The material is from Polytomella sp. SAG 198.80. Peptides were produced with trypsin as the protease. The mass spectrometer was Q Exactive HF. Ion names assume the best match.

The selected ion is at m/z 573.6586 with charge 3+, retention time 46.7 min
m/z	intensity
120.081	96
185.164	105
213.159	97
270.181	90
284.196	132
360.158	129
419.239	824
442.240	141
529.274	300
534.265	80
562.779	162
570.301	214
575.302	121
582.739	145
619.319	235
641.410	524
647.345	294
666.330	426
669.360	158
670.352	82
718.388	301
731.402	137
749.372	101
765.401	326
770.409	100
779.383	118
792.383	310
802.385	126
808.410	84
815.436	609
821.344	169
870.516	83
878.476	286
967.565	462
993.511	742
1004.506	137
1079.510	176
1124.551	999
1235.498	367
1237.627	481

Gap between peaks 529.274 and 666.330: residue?
That is a gap of 137.056, so it matches histidine (H) (residue mass 137.059).

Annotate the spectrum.
442.240 y4
529.274 y5 +S
666.330 y6 +H
765.401 y7 +V
878.476 y8 +I
993.511 y9 +D
1124.551 y10 +M
562.779 y10++
1237.627 y11 +L
619.319 y11++
718.388 y13++ +VV
284.196 b3 +LGL
185.164 int(LV-CO)
213.159 int(LV)
270.181 int(GLV)
360.158 int(LMD)

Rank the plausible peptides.
- LGLVVLMDIVHSHASK	99%
Likely also present: QLFAQVTNPAIDPFR, 3+, precursor 572.97. Ions: y3 419.239, y4 534.265, y5 647.345, y7 815.436